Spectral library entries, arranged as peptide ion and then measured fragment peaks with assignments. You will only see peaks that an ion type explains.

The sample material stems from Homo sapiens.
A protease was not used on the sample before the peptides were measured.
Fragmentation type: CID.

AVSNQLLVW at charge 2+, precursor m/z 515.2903
Peak: 205.0967 / 42 <y1+>
Peak: 304.1649 / 30 <y2+>
Peak: 417.2480 / 16 <y3+>
Peak: 500.2459 / 5 <b5+>
Peak: 530.3327 / 9 <y4+>
Peak: 613.3306 / 16 <b6+>
Peak: 709.3891 / 3 <b7-NH3+>
Peak: 726.4127 / 30 <b7+>
Peak: 808.4584 / 16 <b8-NH3+>
Peak: 825.4813 / 100 <b8+>
Assignment confidence: 0.99

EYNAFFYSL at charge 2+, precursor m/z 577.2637
Peak: 219.1334 / 15 <y2+>
Peak: 223.1071 / 5 <internal-YS-CO>
Peak: 251.1017 / 13 <internal-YS>
Peak: 382.1965 / 69 <y3+>
Peak: 389.1457 / 4 <b3-H2O+>
Peak: 460.1813 / 13 <b4-H2O+>
Peak: 478.1926 / 7 <b4+>
Peak: 511.2549 / 8 <y4-H2O+>
Peak: 529.2647 / 75 <y4+>
Peak: 597.2674 / 2 <a5+>
Peak: 607.2521 / 12 <b5-H2O+>
Peak: 608.2391 / 3 <b5-NH3+>
Peak: 625.2609 / 84 <b5+>
Peak: 658.3215 / 3 <y5-H2O+>
Peak: 676.3328 / 18 <y5+>
Peak: 747.3687 / 2 <y6+>
Peak: 754.3165 / 2 <b6-H2O+>
Peak: 755.3027 / 6 <b6-NH3+>
Peak: 772.3290 / 100 <b6+>
Peak: 918.3698 / 9 <b7-NH3+>
Peak: 935.3927 / 34 <b7+>
Peak: 1004.4139 / 5 <b8-H2O+>
Peak: 1005.4051 / 6 <b8-NH3+>
Peak: 1022.4233 / 14 <b8+>
Assignment confidence: 0.99